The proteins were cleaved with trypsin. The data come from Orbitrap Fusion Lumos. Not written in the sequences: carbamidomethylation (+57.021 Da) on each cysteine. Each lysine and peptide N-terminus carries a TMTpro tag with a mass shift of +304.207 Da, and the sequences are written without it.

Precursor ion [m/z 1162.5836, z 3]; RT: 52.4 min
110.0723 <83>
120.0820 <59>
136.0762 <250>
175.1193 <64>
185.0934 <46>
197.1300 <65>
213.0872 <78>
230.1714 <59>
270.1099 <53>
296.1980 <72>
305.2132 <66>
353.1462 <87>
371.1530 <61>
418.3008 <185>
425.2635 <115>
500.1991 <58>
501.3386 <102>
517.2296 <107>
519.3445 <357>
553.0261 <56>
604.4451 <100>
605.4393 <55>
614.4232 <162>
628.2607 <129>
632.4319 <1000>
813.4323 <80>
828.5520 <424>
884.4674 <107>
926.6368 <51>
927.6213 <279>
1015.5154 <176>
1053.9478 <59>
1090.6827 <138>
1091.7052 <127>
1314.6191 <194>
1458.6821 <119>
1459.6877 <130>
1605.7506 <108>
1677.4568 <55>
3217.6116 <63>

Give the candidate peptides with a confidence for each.
LTIPVVYPDGTEQYFGSPSDMASTAEHIR (confidence 0.99)

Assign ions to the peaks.
imm. H: 110.0723
imm. F: 120.0820
imm. Y: 136.0762
y1: 175.1193
int SP: 185.0934
int PV: 197.1300
int PD: 213.0872
int PDG: 270.1099
int PVV: 296.1980
whole tag: 305.2132
b1: 418.3008
y3: 425.2635
int PDGTE: 500.1991
b2-H2O: 501.3386
b2: 519.3445
a3: 604.4451
b3-H2O: 614.4232
int PDGTEQ: 628.2607
b3: 632.4319
y7: 813.4323
b5: 828.5520
y8: 884.4674
b6: 927.6213
y9: 1015.5154
b7: 1090.6827
y12: 1314.6191
y14: 1458.6821
y14 iso1: 1459.6877
y15: 1605.7506